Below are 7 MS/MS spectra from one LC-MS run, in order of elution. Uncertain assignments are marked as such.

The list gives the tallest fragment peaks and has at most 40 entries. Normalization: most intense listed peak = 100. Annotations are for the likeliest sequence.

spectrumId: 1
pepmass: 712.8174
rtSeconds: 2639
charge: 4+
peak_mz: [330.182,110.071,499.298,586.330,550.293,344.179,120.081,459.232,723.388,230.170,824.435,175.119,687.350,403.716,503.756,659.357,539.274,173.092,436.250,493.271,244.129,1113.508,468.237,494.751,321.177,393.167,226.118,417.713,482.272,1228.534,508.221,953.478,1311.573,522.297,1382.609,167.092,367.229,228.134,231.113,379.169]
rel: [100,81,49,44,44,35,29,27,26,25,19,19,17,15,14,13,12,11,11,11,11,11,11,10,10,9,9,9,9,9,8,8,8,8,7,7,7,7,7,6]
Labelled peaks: 175.119 -> y1 +R, 499.298 -> y4 +PQV, 586.330 -> y5 +S, 723.388 -> y6 +H, 824.435 -> y7 +T, 953.478 -> y8 +E, 1113.508 -> y9 +C(cam), 1228.534 -> y10 +D, 367.229 -> b1 +(tmt)-H, 393.167 -> b5++, 482.272 -> y4-NH3, 403.716 -> y7-H2O++, 1311.573 -> y11-CH4SO, 1382.609 -> y12-CH4SO, 436.250 -> b2-H3PO4, 493.271 -> b3-H3PO4, 550.293 -> b4-H3PO4, 687.350 -> b5-H3PO4, 344.179 -> b5-H3PO4++, 417.713 -> b6-H3PO4++, 468.237 -> b7-H3PO4++, 508.221 -> b7-H2O++, 503.756 -> b8-H3PO4++, 539.274 -> b9-H3PO4++, 173.092 -> int(TA), 226.118 -> int(PQ), 228.134 -> int(VQ), 244.129 -> int(TAA), 110.071 -> imm(H), 120.081 -> imm(F), 230.170 -> cleaved tag
Best hit: (tmt)-HS(ph)GGHFTAAVQAM(ox)DC(cam)ETHSPQVR 0.99

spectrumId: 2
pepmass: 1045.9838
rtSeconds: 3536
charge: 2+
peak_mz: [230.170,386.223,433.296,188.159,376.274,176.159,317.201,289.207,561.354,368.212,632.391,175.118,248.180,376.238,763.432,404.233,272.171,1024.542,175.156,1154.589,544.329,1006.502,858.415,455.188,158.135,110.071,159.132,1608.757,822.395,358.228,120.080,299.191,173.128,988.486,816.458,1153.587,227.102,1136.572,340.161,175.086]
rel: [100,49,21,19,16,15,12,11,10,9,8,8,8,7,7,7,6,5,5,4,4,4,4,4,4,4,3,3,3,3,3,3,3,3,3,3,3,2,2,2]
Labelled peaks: 376.274 -> y1 +K(tmt), 433.296 -> y2 +G, 561.354 -> y3 +Q, 632.391 -> y4 +A, 763.432 -> y5 +M, 1024.542 -> y8 +GGF, 1153.587 -> y9 +E, 317.201 -> b1 +(tmt)-S, 544.329 -> y3-NH3, 386.223 -> b2-H3PO4, 289.207 -> a1, 340.161 -> int(PGGQ), 455.188 -> int(PGGQD), 120.080 -> imm(F), 230.170 -> cleaved tag
Best hit: (tmt)-SS(ph)PGGQDEGGFMAQGK(tmt) 0.98

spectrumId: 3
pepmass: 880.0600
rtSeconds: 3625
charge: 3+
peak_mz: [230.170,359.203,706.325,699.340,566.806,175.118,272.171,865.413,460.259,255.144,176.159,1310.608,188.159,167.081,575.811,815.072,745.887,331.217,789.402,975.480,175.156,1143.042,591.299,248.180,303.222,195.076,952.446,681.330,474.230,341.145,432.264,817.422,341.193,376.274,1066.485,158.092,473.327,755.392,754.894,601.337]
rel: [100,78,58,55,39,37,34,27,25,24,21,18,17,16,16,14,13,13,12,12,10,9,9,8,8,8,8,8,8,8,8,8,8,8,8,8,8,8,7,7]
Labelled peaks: 175.118 -> y1 +R, 272.171 -> y2 +P, 359.203 -> y3 +S, 474.230 -> y4 +D, 699.340 -> y6 +PQ, 331.217 -> b1 +(tmt)-T, 460.259 -> b2 +E, 591.299 -> b3 +M, 706.325 -> b4 +D, 158.092 -> y1-NH3, 255.144 -> y2-NH3, 341.193 -> y3-H2O, 681.330 -> y6-H2O, 865.413 -> y8-H3PO4, 952.446 -> y9-H3PO4, 1066.485 -> y10-H3PO4, 566.806 -> b6-H3PO4++, 1310.608 -> b7-NH3, 745.887 -> b9-H3PO4++, 789.402 -> b10-H3PO4++, 303.222 -> a1, 432.264 -> a2, 341.145 -> int(PQD), 230.170 -> cleaved tag
Best hit: (tmt)-TEMDK(tmt)S(ph)PFNSPS(ph)PQDSPR 0.99

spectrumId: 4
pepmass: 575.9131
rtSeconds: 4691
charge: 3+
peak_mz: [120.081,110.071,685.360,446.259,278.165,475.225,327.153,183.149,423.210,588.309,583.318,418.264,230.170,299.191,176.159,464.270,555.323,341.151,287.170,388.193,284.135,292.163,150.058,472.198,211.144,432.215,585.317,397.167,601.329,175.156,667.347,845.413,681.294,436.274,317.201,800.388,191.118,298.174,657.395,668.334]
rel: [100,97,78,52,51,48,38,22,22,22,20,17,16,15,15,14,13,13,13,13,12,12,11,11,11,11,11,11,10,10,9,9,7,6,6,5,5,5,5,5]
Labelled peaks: 397.167 -> b1 +(tmt)-S(ph), 681.294 -> b3 +FH, 341.151 -> b3++, 472.198 -> b5++ +FD, 388.193 -> y4-H3PO4, 475.225 -> y5-H3PO4, 588.309 -> y6-H3PO4, 685.360 -> y7-H3PO4, 800.388 -> y8-H3PO4, 446.259 -> b2-H3PO4, 583.318 -> b3-H3PO4, 292.163 -> b3-H3PO4++, 845.413 -> b5-H3PO4, 423.210 -> b5-H3PO4++, 183.149 -> int(PL-CO), 211.144 -> int(PL), 298.174 -> int(PLS), 110.071 -> imm(H), 120.081 -> imm(F), 230.170 -> cleaved tag
Best hit: (tmt)-S(ph)FHFDPLSSGS(ph)R 0.55; or (tmt)-S(ph)FHFDPLSS(ph)GSR 0.40
The site of the modification is ambiguous.

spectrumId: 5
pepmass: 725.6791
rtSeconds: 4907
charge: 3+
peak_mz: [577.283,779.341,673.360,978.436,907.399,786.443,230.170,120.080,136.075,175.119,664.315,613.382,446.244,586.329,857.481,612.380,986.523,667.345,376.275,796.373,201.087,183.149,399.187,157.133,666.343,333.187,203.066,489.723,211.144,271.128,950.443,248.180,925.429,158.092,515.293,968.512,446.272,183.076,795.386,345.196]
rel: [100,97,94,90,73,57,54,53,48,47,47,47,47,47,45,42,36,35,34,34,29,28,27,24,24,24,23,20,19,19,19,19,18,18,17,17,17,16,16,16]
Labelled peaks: 175.119 -> y1 +R, 333.187 -> y3 +GT, 446.272 -> y4 +L, 345.196 -> b1 +(tmt)-D, 446.244 -> b2 +T, 577.283 -> b3 +M, 664.315 -> b4 +S, 779.341 -> b5 +D, 907.399 -> b6 +Q, 978.436 -> b7 +A, 158.092 -> y1-NH3, 515.293 -> y5-H3PO4, 586.329 -> y6-H3PO4, 673.360 -> y7-H3PO4, 786.443 -> y8-H3PO4, 857.481 -> y9-H3PO4, 986.523 -> y10-H3PO4, 950.443 -> a7, 183.076 -> int(EA-H2O), 201.087 -> int(EA), 203.066 -> int(SD), 230.170 -> cleaved tag
Best hit: (tmt)-DTMSDQALEALSAS(ph)LGTR 0.98

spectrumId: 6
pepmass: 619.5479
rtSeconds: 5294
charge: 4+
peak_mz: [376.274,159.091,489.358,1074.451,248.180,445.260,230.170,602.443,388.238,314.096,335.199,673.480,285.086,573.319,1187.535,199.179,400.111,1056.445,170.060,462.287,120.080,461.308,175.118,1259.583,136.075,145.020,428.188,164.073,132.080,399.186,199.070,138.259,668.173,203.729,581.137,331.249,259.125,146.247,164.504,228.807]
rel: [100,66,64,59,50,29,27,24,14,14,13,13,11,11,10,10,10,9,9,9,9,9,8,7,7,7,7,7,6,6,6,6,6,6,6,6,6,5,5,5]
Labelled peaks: 376.274 -> y1 +K(tmt), 489.358 -> y2 +I, 602.443 -> y3 +L, 673.480 -> y4 +A, 388.238 -> b2 +(tmt)-GT, 445.260 -> b3 +G, 573.319 -> b4 +Q, 1074.451 -> b9-H3PO4, 1187.535 -> b10-H3PO4, 159.091 -> imm(W), 230.170 -> cleaved tag
Best hit: (tmt)-GTGQS(ph)DDSDIWDDTALIK(tmt) 0.55; or (tmt)-GTGQSDDS(ph)DIWDDTALIK(tmt) 0.45
The site of the modification is ambiguous.

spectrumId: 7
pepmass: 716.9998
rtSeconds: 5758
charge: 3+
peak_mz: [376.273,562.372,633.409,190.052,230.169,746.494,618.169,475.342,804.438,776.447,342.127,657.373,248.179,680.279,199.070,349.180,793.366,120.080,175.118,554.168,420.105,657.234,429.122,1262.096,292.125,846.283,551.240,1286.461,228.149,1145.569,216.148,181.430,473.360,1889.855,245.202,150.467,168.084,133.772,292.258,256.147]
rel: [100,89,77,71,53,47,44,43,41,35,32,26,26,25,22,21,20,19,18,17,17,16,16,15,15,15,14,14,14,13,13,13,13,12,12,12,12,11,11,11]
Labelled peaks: 376.273 -> y1 +K(tmt), 475.342 -> y2 +V, 562.372 -> y3 +S, 633.409 -> y4 +A, 746.494 -> y5 +L, 190.052 -> b1 +(ac)-M(ox), 420.105 -> b3 +DD, 618.169 -> b5-H3PO4, 846.283 -> b7-H3PO4, 230.169 -> cleaved tag
Best hit: (ac)-M(ox)DDS(ph)EVESTASILASVK(tmt) 0.80; or (ac)-M(ox)DDSEVESTAS(ph)ILASVK(tmt) 0.05; or (ac)-M(ox)DDSEVEST(ph)ASILASVK(tmt) 0.05; or (ac)-M(ox)DDSEVES(ph)TASILASVK(tmt) 0.05
The site of the modification is ambiguous.

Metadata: Sample: Homo sapiens. Four biliary tract cancer cell lines were treated with the LAT1-specific inhibitor JPH203 to examine changes in protein expression and phosphorylation signalling. Treated and control samples of each cell line were labelled with tandem mass tags and analysed as whole proteome and as IMAC-enriched phosphoproteome, each labelled set split into several fractions. Recorded for this sample: strain: KKU-100; material: biliary tract cancer cells; extract: IMAC phosphopeptide enrichment. Proteolysis was carried out with trypsin. Mass spectrometer: Q Exactive.